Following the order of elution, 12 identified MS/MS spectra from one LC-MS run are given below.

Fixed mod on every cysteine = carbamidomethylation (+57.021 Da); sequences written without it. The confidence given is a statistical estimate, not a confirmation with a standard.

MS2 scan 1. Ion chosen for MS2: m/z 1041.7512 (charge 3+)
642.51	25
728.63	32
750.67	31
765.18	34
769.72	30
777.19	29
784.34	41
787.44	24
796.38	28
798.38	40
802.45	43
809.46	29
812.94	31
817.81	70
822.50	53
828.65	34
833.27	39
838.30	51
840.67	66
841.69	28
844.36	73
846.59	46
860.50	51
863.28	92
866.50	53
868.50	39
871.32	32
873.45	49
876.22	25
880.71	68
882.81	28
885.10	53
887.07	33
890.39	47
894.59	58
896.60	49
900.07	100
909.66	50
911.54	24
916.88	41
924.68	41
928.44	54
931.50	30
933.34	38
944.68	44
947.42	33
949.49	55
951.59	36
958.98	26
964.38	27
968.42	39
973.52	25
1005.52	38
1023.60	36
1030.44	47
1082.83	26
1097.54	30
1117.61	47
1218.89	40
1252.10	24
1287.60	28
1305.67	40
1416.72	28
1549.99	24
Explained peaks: 642.51: y5, 844.36: y7 +SD, 973.52: y8 +E, 1030.44: y9 +G, 1117.61: y10 +S, 1305.67: y12 +ST, 947.42: y18²⁺, 728.63: y21³⁺ +SSD, 1287.60: b13, 1097.54: b11-H2O
Match: ETATNHEGTSSDGESADESTSGESDTHEQK
Assignment confidence: highly likely, 90%
Modifications: none
Precursor mass error: +0.4 ppm
Neutral mass: 3122.232 Da
Residues the ladder does not order: E1-T9, S10-D12, E14-E18, S19-T20, S24-D25, T26-K30

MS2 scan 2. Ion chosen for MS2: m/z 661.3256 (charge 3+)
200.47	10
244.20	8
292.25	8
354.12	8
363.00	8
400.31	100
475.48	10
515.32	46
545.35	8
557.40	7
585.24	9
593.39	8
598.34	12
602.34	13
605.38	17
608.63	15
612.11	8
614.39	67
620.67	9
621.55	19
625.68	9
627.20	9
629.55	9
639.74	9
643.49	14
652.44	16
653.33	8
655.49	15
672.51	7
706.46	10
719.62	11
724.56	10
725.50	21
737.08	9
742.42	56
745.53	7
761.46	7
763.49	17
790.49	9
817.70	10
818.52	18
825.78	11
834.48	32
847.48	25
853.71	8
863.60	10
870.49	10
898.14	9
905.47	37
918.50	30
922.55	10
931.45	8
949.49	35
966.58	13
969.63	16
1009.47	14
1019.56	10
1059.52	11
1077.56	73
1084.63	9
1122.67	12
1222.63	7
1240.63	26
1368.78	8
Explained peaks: 400.31: y4, 515.32: y5 +D, 614.39: y6 +V, 742.42: y7 +Q, 905.47: y8 +Y, 292.25: b2 +KY, 605.38: b5 +LAE, 706.46: b6 +T, 763.49: b7 +G, 834.48: b8 +A, 949.49: b9 +D, 475.48: b9²⁺, 1077.56: b10 +Q, 1240.63: b11 +Y, 1368.78: b12 +Q, 918.50: y17-H2O²⁺, 931.45: b9-H2O, 1059.52: b10-H2O, 1222.63: b11-H2O, 725.50: b13-H2O²⁺ or y7-NH3, 655.49: parent-H2O³⁺
Match: KYLAETGADQYQVDPAGR
Assignment confidence: almost certain, 99%
Modifications: none
Precursor mass error: +0.4 ppm
Neutral mass: 1980.955 Da
Residues the ladder does not order: K1-Y2, L3-E5, P15-R18

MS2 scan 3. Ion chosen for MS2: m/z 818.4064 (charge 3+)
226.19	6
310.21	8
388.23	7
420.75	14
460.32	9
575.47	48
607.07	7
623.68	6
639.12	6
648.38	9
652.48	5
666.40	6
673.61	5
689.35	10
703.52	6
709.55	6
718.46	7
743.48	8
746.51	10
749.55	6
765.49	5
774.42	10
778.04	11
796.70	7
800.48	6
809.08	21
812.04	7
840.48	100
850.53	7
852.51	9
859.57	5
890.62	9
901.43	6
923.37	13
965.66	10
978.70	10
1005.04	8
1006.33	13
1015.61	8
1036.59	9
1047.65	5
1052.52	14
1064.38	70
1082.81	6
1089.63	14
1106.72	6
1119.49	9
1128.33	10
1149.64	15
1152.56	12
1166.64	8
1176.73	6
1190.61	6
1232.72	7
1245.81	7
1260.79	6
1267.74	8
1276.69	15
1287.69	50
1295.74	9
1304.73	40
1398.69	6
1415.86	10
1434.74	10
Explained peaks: 460.32: y4, 743.48: y7 +PAD, 840.48: y8 +P, 420.75: y8²⁺, 1052.52: y10 +PD, 1149.64: y11 +P, 923.37: y18²⁺, 1015.61: y20²⁺ +AI, 1064.38: y21²⁺ +P, 1128.33: y22²⁺ +Q, 1176.73: y23²⁺ +P, 1304.73: b13, 1082.81: b22²⁺, 310.21: b3-NH3, 648.38: b7-NH3, 1047.65: b10-H2O, 575.47: y5 or y11²⁺
Match: TPQPAIGDREPAAPPDPPADAVDR
Assignment confidence: almost certain, 99%
Modifications: none
Precursor mass error: -0.4 ppm
Neutral mass: 2452.197 Da
Residues the ladder does not order: A5-I6, G7-A13, P15-D16, P18-D20, A21-V22, D23-R24

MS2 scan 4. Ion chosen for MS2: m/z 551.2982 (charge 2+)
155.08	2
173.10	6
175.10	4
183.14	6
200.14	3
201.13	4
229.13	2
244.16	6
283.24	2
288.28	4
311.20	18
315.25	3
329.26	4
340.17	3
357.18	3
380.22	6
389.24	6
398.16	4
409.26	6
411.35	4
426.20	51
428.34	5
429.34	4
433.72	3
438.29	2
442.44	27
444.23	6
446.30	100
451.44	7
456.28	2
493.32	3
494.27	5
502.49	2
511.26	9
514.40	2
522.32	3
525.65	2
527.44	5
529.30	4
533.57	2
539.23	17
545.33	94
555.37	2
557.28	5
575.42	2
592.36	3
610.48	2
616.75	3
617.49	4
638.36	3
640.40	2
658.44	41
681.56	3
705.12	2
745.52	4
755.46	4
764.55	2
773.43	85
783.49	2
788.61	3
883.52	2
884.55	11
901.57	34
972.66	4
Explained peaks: 175.10: y1 +R, 288.28: y2 +L, 389.24: y3 +T, 446.30: y4 +G, 545.33: y5 +V, 658.44: y6 +L, 773.43: y7 +D, 901.57: y8 +Q, 972.66: y9 +A, 201.13: b2 +EA, 329.26: b3 +Q, 444.23: b4 +D, 557.28: b5 +L, 428.34: y4-H2O, 527.44: y5-H2O, 640.40: y6-H2O, 755.46: y7-H2O, 883.52: y8-H2O, 884.55: y8-NH3, 442.44: y8-H2O²⁺, 183.14: b2-H2O, 311.20: b3-H2O, 426.20: b4-H2O, 539.23: b5-H2O, 638.36: b6-H2O, 173.10: a2, 529.30: a5
Match: EAQDLVGTLR
Assignment confidence: almost certain, 99%
Modifications: none
Precursor mass error: -0.7 ppm
Neutral mass: 1100.582 Da
Residues the ladder does not order: none

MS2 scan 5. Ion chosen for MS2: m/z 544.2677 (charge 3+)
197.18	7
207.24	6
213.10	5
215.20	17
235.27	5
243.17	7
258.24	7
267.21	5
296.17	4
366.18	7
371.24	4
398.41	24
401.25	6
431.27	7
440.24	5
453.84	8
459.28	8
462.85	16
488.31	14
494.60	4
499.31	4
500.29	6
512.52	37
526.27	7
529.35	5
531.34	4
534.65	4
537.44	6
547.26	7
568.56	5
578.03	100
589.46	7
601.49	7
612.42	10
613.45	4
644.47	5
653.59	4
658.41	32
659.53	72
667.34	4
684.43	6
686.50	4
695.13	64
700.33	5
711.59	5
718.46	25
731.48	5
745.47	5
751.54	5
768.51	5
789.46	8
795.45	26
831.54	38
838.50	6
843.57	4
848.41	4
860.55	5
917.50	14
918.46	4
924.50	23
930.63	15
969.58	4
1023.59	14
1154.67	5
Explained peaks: 401.25: y3 +PER, 488.31: y4 +S, 601.49: y5 +L, 658.41: y6 +G, 795.45: y7 +H, 398.41: y7²⁺, 924.50: y8 +E, 462.85: y8²⁺, 1023.59: y9 +V, 512.52: y9²⁺, 1154.67: y10 +M, 578.03: y10²⁺, 659.53: y11²⁺ +Y, 695.13: y12²⁺ +A, 751.54: y13²⁺ +L, 243.17: b2 +EL, 453.84: y8-H2O²⁺, 296.17: b3-H2O, 459.28: b4-H2O, 215.20: a2
Match: ELAYMVEHGLSPER
Assignment confidence: almost certain, 99%
Modifications: none
Precursor mass error: -0.5 ppm
Neutral mass: 1629.781 Da
Residues the ladder does not order: P12-R14

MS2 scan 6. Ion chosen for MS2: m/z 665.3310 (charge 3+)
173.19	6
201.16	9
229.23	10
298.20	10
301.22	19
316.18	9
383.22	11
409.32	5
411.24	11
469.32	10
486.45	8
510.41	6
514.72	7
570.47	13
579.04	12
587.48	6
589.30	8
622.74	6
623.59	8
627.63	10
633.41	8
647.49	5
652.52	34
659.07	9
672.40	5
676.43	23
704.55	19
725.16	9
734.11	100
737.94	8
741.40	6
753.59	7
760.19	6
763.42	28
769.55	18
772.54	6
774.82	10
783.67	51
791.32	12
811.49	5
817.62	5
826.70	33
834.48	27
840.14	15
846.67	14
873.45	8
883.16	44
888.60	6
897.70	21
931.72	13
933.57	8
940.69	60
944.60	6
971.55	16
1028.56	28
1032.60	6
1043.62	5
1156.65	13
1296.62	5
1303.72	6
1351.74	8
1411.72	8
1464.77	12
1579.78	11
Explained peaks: 409.32: y3 +YAR, 676.43: y6 +PGI, 763.42: y7 +S, 834.48: y8 +A, 971.55: y9 +H, 486.45: y9²⁺, 1028.56: y10 +G, 514.72: y10²⁺, 1156.65: y11 +Q, 579.04: y11²⁺, 1303.72: y12 +F, 652.52: y12²⁺, 734.11: y13²⁺ +Y, 783.67: y14²⁺ +V, 840.14: y15²⁺ +L, 897.70: y16²⁺ +D, 201.16: b2 +EA, 316.18: b3 +D, 229.23: y2-NH3, 888.60: y16-H2O²⁺, 298.20: b3-H2O, 411.24: b4-H2O, 510.41: b5-H2O, 173.19: a2
Match: EADLVYFQGHASPGIYAR
Assignment confidence: almost certain, 99%
Modifications: none
Precursor mass error: +0.9 ppm
Neutral mass: 1992.971 Da
Residues the ladder does not order: E1-A2, P13-I15, Y16-R18

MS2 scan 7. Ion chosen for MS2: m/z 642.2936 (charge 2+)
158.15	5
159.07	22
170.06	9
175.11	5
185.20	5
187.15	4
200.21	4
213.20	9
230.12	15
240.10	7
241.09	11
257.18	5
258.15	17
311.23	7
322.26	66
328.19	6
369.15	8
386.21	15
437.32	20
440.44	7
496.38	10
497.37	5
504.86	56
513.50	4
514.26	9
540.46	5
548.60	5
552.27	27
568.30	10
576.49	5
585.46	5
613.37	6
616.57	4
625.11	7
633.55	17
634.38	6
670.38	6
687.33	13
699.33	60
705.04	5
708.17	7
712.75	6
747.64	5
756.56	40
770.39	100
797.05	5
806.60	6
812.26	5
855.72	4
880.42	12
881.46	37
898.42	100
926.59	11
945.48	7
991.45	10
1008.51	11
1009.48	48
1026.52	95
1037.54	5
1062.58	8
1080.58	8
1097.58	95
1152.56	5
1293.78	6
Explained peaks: 175.11: y1 +R, 322.26: y2 +F, 437.32: y3 +D, 552.27: y4 +D, 699.33: y5 +F, 770.39: y6 +A, 898.42: y7 +Q, 1026.52: y8 +Q, 1097.58: y9 +A, 258.15: b2 +WA, 386.21: b3 +Q, 514.26: b4 +Q, 585.46: b5 +A, 158.15: y1-NH3, 880.42: y7-H2O, 1008.51: y8-H2O, 1009.48: y8-NH3, 504.86: y8-H2O²⁺, 1080.58: y9-NH3, 240.10: b2-H2O, 241.09: b2-NH3, 369.15: b3-NH3, 496.38: b4-H2O, 568.30: b5-NH3, 945.48: b8-NH3, 230.12: a2, 633.55: parent-H2O²⁺
Match: WAQQAFDDFR
Assignment confidence: almost certain, 99%
Modifications: none
Precursor mass error: -0.3 ppm
Neutral mass: 1282.573 Da
Residues the ladder does not order: none

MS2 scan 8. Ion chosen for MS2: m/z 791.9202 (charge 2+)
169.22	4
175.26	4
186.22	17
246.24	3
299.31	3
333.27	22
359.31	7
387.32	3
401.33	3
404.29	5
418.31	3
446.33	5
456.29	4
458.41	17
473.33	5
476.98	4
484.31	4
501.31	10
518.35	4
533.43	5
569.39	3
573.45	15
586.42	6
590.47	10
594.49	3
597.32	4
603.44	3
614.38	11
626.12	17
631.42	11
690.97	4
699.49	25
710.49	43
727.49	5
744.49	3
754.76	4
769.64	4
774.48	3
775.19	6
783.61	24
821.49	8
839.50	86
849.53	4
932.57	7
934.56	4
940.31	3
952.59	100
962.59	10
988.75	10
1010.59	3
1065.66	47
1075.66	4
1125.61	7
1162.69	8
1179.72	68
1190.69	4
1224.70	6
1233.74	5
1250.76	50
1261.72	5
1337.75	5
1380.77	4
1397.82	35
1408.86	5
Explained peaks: 175.26: y1 +R, 246.24: y2 +A, 359.31: y3 +L, 458.41: y4 +V, 573.45: y5 +D, 710.49: y6 +H, 839.50: y7 +E, 952.59: y8 +I, 476.98: y8²⁺, 1065.66: y9 +L, 533.43: y9²⁺, 1179.72: y10 +N, 590.47: y10²⁺, 1250.76: y11 +A, 626.12: y11²⁺, 1397.82: y12 +F, 699.49: y12²⁺, 186.22: b2 +GQ, 333.27: b3 +F, 404.29: b4 +A, 518.35: b5 +N, 631.42: b6 +L, 744.49: b7 +I, 1010.59: b9 +EH, 1125.61: b10 +D, 1224.70: b11 +V, 1337.75: b12 +L, 1408.86: b13 +A, 821.49: y7-H2O, 934.56: y8-H2O, 1162.69: y10-NH3, 1233.74: y11-NH3, 169.22: b2-NH3, 387.32: b4-NH3, 501.31: b5-NH3, 614.38: b6-NH3, 727.49: b7-NH3, 603.44: a6
Match: GQFANLIEHDVLAR
Assignment confidence: almost certain, 99%
Modifications: none
Precursor mass error: -0.3 ppm
Neutral mass: 1581.826 Da
Residues the ladder does not order: G1-Q2

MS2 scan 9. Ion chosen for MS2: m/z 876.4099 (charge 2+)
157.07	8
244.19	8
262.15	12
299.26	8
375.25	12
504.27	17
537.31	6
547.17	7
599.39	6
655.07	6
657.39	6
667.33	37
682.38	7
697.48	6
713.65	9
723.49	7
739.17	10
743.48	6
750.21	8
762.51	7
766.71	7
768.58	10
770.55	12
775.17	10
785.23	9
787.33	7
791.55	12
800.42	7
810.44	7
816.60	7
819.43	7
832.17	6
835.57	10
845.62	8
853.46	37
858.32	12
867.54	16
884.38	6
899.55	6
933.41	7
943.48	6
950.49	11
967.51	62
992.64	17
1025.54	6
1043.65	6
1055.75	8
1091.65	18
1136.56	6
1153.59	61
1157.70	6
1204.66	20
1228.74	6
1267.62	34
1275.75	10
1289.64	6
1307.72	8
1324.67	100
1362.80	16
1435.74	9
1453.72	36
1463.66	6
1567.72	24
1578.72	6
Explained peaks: 262.15: y2 +SR, 375.25: y3 +I, 504.27: y4 +E, 667.33: y5 +Y, 853.46: y6 +W, 967.51: y7 +N, 1153.59: y8 +W, 1267.62: y9 +N, 1324.67: y10 +G, 1453.72: y11 +E, 1567.72: y12 +N, 299.26: b3 +ALN, 599.39: b6 +EGN, 899.55: b8 +WN, 244.19: y2-H2O, 950.49: y7-NH3, 1136.56: y8-NH3, 1307.72: y10-NH3, 1435.74: y11-H2O, 867.54: parent-H2O²⁺
Match: ALNEGNWNWYEISR
Assignment confidence: almost certain, 99%
Modifications: none
Precursor mass error: -0.6 ppm
Neutral mass: 1750.805 Da
Residues the ladder does not order: A1-L2, S13-R14

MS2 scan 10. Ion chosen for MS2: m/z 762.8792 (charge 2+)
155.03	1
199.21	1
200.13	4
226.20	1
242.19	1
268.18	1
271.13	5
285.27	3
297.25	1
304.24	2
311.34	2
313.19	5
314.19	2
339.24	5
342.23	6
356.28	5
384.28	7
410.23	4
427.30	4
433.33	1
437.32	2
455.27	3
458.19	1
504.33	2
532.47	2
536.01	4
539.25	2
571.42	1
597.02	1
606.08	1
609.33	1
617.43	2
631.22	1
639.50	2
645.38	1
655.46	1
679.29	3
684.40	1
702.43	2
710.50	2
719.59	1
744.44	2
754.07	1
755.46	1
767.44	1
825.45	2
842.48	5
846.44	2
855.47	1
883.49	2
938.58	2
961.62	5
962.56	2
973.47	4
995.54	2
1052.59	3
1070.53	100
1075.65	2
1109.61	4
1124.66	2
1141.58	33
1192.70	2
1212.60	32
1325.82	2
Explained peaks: 679.29: y5, 842.48: y6 +Y, 973.47: y7 +M, 1070.53: y8 +P, 536.01: y8²⁺, 1141.58: y9 +A, 1212.60: y10 +A, 200.13: b3 +AGA, 313.19: b4 +L, 384.28: b5 +A, 455.27: b6 +A, 1052.59: y8-H2O, 285.27: a4, 356.28: a5, 427.30: a6
Match: AGALAAPMYFVEER
Assignment confidence: almost certain, 99%
Modifications: none
Precursor mass error: -0.3 ppm
Neutral mass: 1523.744 Da
Residues the ladder does not order: A1-A3, F10-R14

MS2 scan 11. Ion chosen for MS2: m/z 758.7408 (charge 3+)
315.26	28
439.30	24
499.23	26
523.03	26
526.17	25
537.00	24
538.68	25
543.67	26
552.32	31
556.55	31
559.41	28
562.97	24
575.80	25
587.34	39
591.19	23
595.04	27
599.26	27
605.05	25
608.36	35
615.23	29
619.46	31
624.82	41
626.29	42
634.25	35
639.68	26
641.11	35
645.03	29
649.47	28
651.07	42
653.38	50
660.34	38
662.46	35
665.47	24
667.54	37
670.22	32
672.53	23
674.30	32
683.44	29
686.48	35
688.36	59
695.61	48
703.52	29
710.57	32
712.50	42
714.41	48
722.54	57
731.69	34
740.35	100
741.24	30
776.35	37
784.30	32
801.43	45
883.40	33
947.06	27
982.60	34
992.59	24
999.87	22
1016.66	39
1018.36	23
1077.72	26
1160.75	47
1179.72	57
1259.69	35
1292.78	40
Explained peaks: 315.26: y3 +PAK, 587.34: y6 +SGQ, 688.36: y7 +T, 801.43: y8 +L, 1016.66: y10 +SQ, 1179.72: y11 +Y, 1292.78: y12 +L, 883.40: b10, 982.60: b11 +V, 1077.72: b12-H2O
Match: GQQGIGISAAVLYSQLTSGQPAK
Assignment confidence: highly likely, 90%
Modifications: none
Precursor mass error: -0.4 ppm
Neutral mass: 2273.201 Da
Residues the ladder does not order: G1-A10, S14-Q15, S18-Q20, P21-K23

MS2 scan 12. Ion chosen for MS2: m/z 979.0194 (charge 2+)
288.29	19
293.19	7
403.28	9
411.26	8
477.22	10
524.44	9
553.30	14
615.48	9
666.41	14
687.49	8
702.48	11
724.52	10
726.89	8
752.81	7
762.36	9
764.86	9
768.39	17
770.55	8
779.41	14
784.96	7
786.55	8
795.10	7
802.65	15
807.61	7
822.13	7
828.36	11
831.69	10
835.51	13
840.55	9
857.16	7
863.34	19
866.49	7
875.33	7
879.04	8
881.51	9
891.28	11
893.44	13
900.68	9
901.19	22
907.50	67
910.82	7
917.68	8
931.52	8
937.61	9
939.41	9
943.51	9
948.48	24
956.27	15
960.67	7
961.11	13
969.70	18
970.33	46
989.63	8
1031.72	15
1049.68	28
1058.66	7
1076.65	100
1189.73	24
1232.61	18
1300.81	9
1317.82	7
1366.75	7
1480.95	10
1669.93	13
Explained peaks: 553.30: y4, 666.41: y5 +L, 779.41: y6 +L, 1076.65: y9 +PSI, 1189.73: y10 +I, 1317.82: y11 +Q, 1480.95: y12 +Y, 477.22: b4, 768.39: b6 +YQ, 881.51: b7 +I, 762.36: y6-NH3, 1058.66: y9-H2O, 1300.81: y11-NH3, 863.34: b7-H2O, 960.67: b8-H2O, 970.33: parent-H2O²⁺
Match: LAYEYQIPSILLYDQK
Assignment confidence: highly likely, 90%
Modifications: none
Precursor mass error: -0.1 ppm
Neutral mass: 1956.024 Da
Residues the ladder does not order: L1-E4, P8-I10, Y13-K16

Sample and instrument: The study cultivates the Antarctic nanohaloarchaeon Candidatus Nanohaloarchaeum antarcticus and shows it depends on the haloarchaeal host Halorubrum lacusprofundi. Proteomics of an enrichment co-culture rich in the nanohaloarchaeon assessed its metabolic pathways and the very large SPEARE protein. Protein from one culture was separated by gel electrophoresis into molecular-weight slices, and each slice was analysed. Protease used: trypsin. Run on Orbitrap Fusion Lumos. MS2 resolution: low (0.5 m/z tolerance).